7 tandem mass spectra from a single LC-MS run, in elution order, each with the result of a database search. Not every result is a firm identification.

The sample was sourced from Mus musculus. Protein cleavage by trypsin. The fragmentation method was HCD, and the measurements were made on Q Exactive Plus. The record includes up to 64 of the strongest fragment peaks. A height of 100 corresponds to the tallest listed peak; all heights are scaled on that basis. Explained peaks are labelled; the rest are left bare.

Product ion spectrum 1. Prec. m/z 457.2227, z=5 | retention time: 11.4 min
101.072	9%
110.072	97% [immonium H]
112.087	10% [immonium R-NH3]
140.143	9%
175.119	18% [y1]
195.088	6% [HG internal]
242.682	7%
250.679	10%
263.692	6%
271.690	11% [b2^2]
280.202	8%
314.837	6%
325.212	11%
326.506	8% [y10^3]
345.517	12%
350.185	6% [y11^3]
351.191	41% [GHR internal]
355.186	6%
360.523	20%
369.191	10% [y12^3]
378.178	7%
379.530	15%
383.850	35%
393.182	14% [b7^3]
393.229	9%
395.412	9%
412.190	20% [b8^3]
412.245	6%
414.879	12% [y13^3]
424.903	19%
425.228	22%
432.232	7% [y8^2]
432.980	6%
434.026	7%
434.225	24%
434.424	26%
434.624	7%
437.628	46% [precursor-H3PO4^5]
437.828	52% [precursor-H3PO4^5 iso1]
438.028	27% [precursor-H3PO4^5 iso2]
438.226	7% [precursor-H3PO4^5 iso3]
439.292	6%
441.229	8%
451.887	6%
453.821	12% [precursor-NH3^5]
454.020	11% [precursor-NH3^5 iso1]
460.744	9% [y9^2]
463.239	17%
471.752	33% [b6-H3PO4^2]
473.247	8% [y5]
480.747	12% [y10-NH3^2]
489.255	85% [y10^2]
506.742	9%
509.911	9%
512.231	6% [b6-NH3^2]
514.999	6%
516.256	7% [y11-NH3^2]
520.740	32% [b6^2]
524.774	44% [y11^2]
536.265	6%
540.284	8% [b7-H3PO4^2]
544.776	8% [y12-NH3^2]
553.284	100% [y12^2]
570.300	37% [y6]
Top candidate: [TMT6plex]-RRDS[Phospho]SEHGAGGHRPGGPSR (60%); else [TMT6plex]-RRDSS[Phospho]EHGAGGHRPGGPSR (40%)
Protein match: Segment polarity protein dishevelled homolog DVL-2 (Dvl2, Q60838)

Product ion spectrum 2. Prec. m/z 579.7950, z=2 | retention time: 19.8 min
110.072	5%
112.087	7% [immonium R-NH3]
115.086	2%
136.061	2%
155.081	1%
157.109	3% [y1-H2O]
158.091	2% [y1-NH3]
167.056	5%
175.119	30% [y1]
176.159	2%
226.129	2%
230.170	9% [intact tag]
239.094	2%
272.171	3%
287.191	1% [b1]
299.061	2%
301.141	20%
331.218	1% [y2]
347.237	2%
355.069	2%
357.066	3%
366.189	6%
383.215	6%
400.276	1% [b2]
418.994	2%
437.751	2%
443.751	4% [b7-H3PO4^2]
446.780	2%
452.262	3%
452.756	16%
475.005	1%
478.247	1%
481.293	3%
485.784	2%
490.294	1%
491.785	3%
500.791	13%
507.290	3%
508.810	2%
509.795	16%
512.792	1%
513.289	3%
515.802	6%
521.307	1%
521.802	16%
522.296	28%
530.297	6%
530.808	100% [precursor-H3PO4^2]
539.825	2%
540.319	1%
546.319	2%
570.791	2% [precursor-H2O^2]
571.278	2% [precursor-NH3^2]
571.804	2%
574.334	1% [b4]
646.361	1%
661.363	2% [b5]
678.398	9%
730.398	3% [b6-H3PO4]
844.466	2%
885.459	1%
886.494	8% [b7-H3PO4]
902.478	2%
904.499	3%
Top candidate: [TMT6plex]-GLSSSS[Phospho]RR (80%); else [TMT6plex]-GLSSS[Phospho]SRR (15%)
Protein match: Bridging integrator 2 (Bin2, D3Z6Q9)

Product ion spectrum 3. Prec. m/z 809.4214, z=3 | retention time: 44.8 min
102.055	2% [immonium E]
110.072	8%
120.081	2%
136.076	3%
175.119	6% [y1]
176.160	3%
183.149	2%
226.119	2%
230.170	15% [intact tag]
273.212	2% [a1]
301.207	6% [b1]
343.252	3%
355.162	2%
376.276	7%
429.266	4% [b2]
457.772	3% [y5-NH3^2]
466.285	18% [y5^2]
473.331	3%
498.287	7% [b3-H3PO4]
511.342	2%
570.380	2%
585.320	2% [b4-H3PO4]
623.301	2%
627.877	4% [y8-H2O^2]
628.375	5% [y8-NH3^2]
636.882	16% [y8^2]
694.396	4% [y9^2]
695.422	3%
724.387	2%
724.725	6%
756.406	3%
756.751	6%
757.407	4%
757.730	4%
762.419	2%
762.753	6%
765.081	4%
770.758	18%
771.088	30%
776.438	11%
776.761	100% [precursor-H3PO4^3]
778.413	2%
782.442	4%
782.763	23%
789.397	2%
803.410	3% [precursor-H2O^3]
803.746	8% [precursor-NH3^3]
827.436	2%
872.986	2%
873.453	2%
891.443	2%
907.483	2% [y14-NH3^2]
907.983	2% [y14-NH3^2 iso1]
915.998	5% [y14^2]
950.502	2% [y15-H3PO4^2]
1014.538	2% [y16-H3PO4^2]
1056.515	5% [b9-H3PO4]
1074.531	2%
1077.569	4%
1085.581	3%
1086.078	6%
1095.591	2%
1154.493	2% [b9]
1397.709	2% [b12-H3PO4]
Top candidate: [TMT6plex]-AQS[Phospho]SGAVEDILDRENK[TMT6plex]R (98%)
Chemical formula: C92[13C]8H171N28[15N]2O37P
Calculated monoisotopic mass: 2425.2368 Da
Error: +2.3 ppm
Backbone bonds with an ion: 7 of 16
Order not shown by the fragments: S4-E8, I10-D12, R13-K16

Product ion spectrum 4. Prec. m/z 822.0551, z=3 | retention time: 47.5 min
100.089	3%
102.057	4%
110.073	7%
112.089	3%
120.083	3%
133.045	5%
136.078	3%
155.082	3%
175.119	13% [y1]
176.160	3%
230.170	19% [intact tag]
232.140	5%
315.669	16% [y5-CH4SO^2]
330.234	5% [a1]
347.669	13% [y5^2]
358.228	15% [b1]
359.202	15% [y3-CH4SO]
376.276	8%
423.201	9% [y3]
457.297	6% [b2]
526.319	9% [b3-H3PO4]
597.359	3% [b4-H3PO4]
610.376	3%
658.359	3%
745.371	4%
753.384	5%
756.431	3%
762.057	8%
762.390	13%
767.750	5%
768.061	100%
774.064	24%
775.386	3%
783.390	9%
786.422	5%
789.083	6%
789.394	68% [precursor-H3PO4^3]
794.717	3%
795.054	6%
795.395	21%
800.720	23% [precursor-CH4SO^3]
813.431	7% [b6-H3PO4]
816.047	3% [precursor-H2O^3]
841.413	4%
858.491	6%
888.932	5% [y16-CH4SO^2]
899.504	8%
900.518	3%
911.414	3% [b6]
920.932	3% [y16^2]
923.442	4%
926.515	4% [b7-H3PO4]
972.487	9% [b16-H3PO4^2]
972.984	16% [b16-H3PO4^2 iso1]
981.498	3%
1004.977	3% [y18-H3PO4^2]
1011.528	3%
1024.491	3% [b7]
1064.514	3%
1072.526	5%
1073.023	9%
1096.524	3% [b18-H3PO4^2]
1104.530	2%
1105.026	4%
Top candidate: [TMT6plex]-QVS[Phospho]ASELC[Carbamidomethyl]TSGILDRDTM[Oxidation]R (95%)
Chemical formula: C93[13C]4H168N28[15N]O39PS2
Calculated monoisotopic mass: 2463.1338 Da
Error: +3.9 ppm
Backbone bonds with an ion: 8 of 18
Protein match: Epiplakin (Eppk1, Q8R0W0)
Order not shown by the fragments: A4-E6, C8-D14, R15-D16, T17-M18

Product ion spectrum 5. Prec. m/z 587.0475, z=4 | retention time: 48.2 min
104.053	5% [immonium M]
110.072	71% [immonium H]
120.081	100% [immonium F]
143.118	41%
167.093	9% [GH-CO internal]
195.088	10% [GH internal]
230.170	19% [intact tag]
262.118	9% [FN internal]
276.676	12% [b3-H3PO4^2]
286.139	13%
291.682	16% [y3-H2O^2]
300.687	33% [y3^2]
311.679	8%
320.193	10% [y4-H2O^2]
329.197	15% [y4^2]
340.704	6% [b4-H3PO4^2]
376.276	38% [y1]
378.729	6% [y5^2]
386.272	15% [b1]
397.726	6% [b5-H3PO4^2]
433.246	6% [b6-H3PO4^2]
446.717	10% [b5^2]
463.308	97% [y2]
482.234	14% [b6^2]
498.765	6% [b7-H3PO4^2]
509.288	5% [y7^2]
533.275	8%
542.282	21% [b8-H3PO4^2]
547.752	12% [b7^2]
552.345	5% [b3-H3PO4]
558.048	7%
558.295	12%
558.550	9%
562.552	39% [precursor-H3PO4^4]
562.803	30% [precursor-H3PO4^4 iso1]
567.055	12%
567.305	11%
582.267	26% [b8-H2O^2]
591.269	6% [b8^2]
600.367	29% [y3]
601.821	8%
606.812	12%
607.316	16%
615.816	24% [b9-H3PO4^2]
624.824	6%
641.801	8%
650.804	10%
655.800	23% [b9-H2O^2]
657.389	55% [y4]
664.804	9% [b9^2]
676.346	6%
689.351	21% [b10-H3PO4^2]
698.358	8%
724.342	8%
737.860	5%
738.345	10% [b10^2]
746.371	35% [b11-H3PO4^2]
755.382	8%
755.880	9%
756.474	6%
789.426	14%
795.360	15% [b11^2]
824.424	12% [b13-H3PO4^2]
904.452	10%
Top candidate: [TMT6plex]-RPS[Phospho]QNAMSFFNVGHSK[TMT6plex] (99%)
Chemical formula: C94[13C]8H160N27[15N]2O30PS
Calculated monoisotopic mass: 2344.1553 Da
Error: +2.4 ppm
Backbone bonds with an ion: 12 of 15
Protein match: Oxysterol-binding protein-related protein 11 (Osbpl11, Q8CI95)
Order not shown by the fragments: P2-N5

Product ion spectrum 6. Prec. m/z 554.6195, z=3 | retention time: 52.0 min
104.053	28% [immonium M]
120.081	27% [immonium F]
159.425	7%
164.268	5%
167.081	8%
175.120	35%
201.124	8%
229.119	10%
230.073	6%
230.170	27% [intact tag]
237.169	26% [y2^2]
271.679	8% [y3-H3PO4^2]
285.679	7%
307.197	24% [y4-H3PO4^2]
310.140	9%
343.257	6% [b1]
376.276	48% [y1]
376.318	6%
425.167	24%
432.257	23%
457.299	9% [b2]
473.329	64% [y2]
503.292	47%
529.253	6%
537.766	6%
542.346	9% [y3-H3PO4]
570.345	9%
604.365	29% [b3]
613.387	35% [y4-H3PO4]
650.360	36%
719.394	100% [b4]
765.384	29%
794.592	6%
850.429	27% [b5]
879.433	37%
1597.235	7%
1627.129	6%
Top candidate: [TMT6plex]-LNFDMTAS[Phospho]PK[TMT6plex] (99%)
Chemical formula: C65[13C]8H119N14[15N]2O23PS
Calculated monoisotopic mass: 1660.8301 Da
Error: +3.9 ppm
Backbone bonds with an ion: 7 of 9
Protein match: Protein kinase C binding protein 1 (Zmynd8, Q80Y82)
Order not shown by the fragments: T6-S8

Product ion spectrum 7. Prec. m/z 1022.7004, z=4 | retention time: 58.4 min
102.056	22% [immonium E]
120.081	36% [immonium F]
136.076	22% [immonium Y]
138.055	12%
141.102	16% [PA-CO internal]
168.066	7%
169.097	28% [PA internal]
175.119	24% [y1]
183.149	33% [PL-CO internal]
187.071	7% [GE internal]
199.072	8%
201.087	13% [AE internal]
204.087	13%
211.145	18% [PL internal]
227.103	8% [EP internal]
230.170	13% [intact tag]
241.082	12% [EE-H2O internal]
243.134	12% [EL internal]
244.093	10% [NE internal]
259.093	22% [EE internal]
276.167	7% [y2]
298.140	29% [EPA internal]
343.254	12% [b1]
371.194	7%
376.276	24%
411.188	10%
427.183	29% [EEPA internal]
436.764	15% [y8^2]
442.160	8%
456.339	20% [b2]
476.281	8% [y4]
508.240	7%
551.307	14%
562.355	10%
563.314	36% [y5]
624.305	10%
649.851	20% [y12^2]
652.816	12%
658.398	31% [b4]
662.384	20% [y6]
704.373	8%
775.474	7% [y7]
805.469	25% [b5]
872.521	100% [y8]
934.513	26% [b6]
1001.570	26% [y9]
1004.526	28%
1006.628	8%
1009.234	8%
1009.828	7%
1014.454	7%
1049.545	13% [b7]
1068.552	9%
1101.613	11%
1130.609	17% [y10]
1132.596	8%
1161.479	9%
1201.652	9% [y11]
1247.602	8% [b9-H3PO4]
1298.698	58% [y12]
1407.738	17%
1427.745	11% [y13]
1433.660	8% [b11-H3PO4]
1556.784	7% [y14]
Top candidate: [TMT6plex]-LISDFEDT[Phospho]DGEGGAYT[Phospho]DNELEEPAEEPLVSSITR (70%); else [TMT6plex]-LISDFEDT[Phospho]DGEGGAY[Phospho]TDNELEEPAEEPLVSSITR (30%)
Protein match: Tight junction protein 2 (Tjp2, Q9Z0U1)